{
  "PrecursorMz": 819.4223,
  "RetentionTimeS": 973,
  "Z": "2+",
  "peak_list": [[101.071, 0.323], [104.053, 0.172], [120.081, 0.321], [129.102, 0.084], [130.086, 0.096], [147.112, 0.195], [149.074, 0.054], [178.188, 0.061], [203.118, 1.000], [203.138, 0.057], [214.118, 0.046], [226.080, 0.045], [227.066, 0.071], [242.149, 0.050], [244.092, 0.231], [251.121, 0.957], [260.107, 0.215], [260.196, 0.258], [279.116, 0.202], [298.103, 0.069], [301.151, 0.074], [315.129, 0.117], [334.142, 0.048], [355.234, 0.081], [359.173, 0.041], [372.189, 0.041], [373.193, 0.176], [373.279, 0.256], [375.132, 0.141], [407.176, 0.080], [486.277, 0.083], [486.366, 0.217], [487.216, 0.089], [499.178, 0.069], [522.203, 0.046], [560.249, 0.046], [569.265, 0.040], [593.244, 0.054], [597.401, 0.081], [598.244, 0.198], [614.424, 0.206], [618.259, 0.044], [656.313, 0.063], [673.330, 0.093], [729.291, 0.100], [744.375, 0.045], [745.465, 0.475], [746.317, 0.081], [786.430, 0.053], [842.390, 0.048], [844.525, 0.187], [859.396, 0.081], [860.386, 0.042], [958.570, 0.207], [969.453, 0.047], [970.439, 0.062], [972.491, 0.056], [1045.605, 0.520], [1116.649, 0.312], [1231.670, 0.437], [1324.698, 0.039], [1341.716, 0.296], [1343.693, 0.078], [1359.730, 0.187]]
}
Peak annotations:
imm Q	101.071
imm M	104.053
imm F	120.081
y1-H2O	129.102
y1-NH3	130.086
y1	147.112
NV internal	214.118
QL internal	242.149
QD internal	244.092
a2	251.121
MQ internal	260.107
y2	260.196
b2	279.116
SNV internal	301.151
QDA internal	315.129
QLL internal	355.234
VMQ internal	359.173
ASNV internal	372.189
MQL internal	373.193
y3	373.279
MQD internal	375.132
b3	407.176
MQLL internal	486.277
y4	486.366
b4	522.203
b5	593.244
y5-NH3	597.401
y5	614.424
y6	745.465
y7	844.525
y8	958.570
y9	1045.605
y10	1116.649
y11	1231.670
y12-H2O	1341.716
y12	1359.730
Call: FMQDASNVMQLLLK (0.99)
Calculated mass: 1636.8317 Da | Explained intensity: 73% | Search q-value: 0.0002 | Observed mass: 1636.830 Da | Residues the ladder does not order: F1-M2

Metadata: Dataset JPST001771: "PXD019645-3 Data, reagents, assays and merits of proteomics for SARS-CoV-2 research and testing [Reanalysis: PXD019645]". Enzyme: trypsin. The instrument used was Orbitrap Fusion Lumos.